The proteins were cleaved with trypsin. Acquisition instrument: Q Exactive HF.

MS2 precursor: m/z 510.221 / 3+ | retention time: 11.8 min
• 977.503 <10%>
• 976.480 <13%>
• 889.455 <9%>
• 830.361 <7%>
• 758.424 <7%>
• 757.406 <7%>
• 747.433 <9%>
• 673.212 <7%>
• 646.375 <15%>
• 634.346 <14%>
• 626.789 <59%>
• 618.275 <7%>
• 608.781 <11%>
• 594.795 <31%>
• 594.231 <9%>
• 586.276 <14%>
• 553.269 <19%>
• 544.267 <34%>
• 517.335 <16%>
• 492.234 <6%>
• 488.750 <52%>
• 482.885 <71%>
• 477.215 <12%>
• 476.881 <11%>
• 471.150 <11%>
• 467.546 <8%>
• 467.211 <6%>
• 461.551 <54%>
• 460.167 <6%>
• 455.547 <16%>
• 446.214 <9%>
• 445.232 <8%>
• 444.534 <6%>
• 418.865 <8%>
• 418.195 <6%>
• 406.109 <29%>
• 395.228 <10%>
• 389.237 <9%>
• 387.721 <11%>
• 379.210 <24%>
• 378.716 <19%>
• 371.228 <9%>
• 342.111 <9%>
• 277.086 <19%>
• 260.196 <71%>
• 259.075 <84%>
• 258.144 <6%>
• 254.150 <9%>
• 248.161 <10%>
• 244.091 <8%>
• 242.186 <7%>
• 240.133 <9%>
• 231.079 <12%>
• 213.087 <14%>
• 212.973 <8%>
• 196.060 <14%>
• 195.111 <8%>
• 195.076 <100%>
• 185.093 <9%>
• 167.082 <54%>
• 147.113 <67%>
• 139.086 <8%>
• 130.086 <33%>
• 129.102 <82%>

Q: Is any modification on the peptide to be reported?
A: Yes, the peptide has oxidation on M2 and oxidation on M3.

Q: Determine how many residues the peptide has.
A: The peptide has 12 residues.

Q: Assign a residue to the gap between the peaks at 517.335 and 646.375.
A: The step is 129.040; glutamate (E) has residue mass 129.043 and matches it.

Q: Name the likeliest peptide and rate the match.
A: EM[+15.9949]M[+15.9949]ESDQEKELK (99%)

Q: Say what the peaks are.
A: 129.102 [y1-H2O] | 130.086 [y1-NH3] | 147.113 [y1] | 213.087 [b2-CH4SO] | 240.133 [int(EK-H2O)] | 242.186 [y2-H2O] | 244.091 [int(DQ)] | 258.144 [int(EK)] | 259.075 [b2-H2O] | 260.196 [y2] | 277.086 [b2] | 371.228 [y3-H2O] | 378.716 [y6-H2O 2+] | 379.210 [y6-NH3 2+] | 387.721 [y6 2+] | 389.237 [y3] | 406.109 [b3-H2O] | 418.195 [y10 3+] | 445.232 [y7 2+] | 460.167 [int(ESDQ)] | 488.750 [y8 2+] | 517.335 [y4] | 544.267 [y9-H2O 2+] | 553.269 [y9 2+] | 618.275 [y10-NH3 2+] | 626.789 [y10 2+] | 646.375 [y5] | 757.406 [y6-NH3] | 889.455 [y7] | 976.480 [y8]